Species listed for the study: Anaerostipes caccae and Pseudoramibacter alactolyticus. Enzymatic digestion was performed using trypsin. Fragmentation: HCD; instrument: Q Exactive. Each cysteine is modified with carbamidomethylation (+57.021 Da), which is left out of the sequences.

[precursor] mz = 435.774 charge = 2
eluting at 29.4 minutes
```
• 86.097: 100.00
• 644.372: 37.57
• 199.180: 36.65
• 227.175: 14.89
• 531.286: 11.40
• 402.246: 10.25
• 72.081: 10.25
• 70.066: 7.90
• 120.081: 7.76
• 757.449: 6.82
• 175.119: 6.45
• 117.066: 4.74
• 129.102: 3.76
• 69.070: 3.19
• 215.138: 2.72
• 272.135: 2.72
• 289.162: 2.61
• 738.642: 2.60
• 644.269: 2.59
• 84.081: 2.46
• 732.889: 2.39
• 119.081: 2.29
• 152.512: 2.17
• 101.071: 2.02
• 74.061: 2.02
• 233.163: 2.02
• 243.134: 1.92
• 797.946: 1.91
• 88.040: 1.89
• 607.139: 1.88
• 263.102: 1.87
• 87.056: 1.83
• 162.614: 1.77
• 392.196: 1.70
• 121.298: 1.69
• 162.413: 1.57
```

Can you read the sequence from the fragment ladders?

Neutral precursor mass: 869.533 Da, from m/z 435.774 at charge 2+.

The y ladder begins at 19.018 (water plus a proton) and is read from the C-terminus:
y1 175.119: +156.101 = R
y2 289.162: +114.043 = N
y3 402.246: +113.084 = L/I
y4 531.286: +129.040 = E
y5 644.372: +113.086 = L/I
y6 757.449: +113.077 = L/I
From the last y ion to the intact peptide (MH+): 113.09 = L/I

With a calculated mass of 869.533 Da, ILLEINR is the matched peptide. The steps do not tell L from I, so the letters chosen there are not shown by the ladders.

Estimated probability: 0.99
Interpreted peaks: 86.097 [imm L/I], 87.056 [imm N], 175.119 [y1], 199.180 [a2], 215.138 [internal LE-CO], 227.175 [b2], 243.134 [internal LE], 272.135 [y2-NH3], 289.162 [y2], 402.246 [y3], 531.286 [y4], 644.372 [y5], 757.449 [y6]